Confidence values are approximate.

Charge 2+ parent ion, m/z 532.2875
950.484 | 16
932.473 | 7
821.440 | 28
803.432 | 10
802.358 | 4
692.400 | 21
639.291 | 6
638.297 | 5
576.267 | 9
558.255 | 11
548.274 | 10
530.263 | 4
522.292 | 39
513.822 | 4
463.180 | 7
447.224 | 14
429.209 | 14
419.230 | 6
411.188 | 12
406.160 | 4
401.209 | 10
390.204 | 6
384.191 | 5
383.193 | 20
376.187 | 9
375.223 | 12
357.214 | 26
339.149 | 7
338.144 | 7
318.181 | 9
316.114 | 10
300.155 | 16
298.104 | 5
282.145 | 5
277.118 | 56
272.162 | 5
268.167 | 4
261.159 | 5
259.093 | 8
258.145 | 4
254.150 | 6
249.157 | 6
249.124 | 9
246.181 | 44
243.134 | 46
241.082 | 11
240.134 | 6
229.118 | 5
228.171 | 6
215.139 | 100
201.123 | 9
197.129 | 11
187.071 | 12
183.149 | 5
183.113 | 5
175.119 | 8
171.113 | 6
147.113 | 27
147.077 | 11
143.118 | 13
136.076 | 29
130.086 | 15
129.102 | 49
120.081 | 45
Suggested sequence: IEEGIFEVK
Certainty: high, 99%
Chemical formula: C49H78N10O16
Backbone bonds with an ion: 7 of 8
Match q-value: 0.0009
Observed mass: 1062.560 Da
Order not fixed by the main ion series: G4-I5
Matched peaks:
950.484 | 16 y8
932.473 | 7 y8-H2O
821.440 | 28 y7
803.432 | 10 y7-H2O
802.358 | 4 unassigned
692.400 | 21 y6
639.291 | 6 unassigned
638.297 | 5 unassigned
576.267 | 9 unassigned
558.255 | 11 unassigned
548.274 | 10 unassigned
530.263 | 4 unassigned
522.292 | 39 y4
513.822 | 4 unassigned
463.180 | 7 unassigned
447.224 | 14 internal-EGIF
429.209 | 14 unassigned
419.230 | 6 unassigned
411.188 | 12 b4-H2O
406.160 | 4 unassigned
401.209 | 10 unassigned
390.204 | 6 internal-IFE
384.191 | 5 unassigned
383.193 | 20 unassigned
376.187 | 9 internal-FEV
375.223 | 12 y3
357.214 | 26 y3-H2O
339.149 | 7 unassigned
338.144 | 7 unassigned
318.181 | 9 internal-GIF
316.114 | 10 internal-EEG
300.155 | 16 internal-EGI
298.104 | 5 internal-EEG-H2O
282.145 | 5 internal-EGI-H2O
277.118 | 56 internal-FE
272.162 | 5 unassigned
268.167 | 4 unassigned
261.159 | 5 internal-IF
259.093 | 8 internal-EE
258.145 | 4 unassigned
254.150 | 6 unassigned
249.157 | 6 unassigned
249.124 | 9 internal-FE-CO
246.181 | 44 y2
243.134 | 46 b2
241.082 | 11 internal-EE-H2O
240.134 | 6 unassigned
229.118 | 5 internal-EV
228.171 | 6 y2-H2O
215.139 | 100 a2
201.123 | 9 internal-EV-CO
197.129 | 11 unassigned
187.071 | 12 internal-EG
183.149 | 5 unassigned
183.113 | 5 unassigned
175.119 | 8 unassigned
171.113 | 6 internal-GI
147.113 | 27 y1
147.077 | 11 unassigned
143.118 | 13 internal-GI-CO
136.076 | 29 unassigned
130.086 | 15 y1-NH3
129.102 | 49 y1-H2O
120.081 | 45 F immonium

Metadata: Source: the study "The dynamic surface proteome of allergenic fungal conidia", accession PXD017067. Live conidia washed in ammonium bicarbonate, shaved with trypsin for 5 min, filtered and dried; secreted proteins purified by C4 SPE and digested. Nano-RSLC C18 reversed-phase, Q Exactive Plus/HF, positive mode, Top10 DDA with HCD. Sample details: organism: Alternaria alternata; material: resting conidia. Protein cleavage by trypsin.